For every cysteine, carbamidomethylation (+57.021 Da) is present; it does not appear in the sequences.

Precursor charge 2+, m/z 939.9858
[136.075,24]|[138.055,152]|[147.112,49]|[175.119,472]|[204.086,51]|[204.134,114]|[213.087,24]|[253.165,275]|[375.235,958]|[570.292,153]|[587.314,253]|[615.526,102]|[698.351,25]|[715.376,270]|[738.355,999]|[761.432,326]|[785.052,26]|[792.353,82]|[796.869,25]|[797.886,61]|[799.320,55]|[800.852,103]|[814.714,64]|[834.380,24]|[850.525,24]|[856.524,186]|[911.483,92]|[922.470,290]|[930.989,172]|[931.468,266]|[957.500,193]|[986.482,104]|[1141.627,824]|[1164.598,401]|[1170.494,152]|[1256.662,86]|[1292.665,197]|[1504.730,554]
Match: LRESHDAILEQPDISR
Confidence in the match: fairly high, 90%
PTMs: none
Elemental formula: C79H131N25O28
Calculated mass: 1877.9595 Da
Intensity explained: 79%
Measured neutral mass: 1877.957 Da
Stretches of unproven order: L1-H5, A7-I8, L9-E10, P12-D13, I14-S15
Explained peaks:
y1: 175.119
int(PD): 213.087
b2-NH3: 253.165
y3: 375.235
y5-NH3: 570.292
y5: 587.314
y6-NH3: 698.351
y6: 715.376
b6: 738.355
b7-NH3: 792.353
y14-NH3++: 796.869
b8: 922.470
parent-H2O++: 930.989
parent-NH3++: 931.468
y8: 957.500
y10: 1141.627
b10: 1164.598
y11: 1256.662
b11: 1292.665
b13: 1504.730

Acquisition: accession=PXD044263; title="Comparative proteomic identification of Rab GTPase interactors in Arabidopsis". The sample was obtained from Arabidopsis thaliana. Sample conditions: strain: Col-0; material: roots; treatment: naphthyl acetic acid; dose: 5 µM; time: 3 days after treatment (17 days growth); medium: 0.3x Murashige and Skoog, 1% sucrose, liquid; extract: anti-GFP co-immunoprecipitation of crosslinked microsomes. Proteins were subjected to digestion with trypsin. Which instrument? Q Exactive.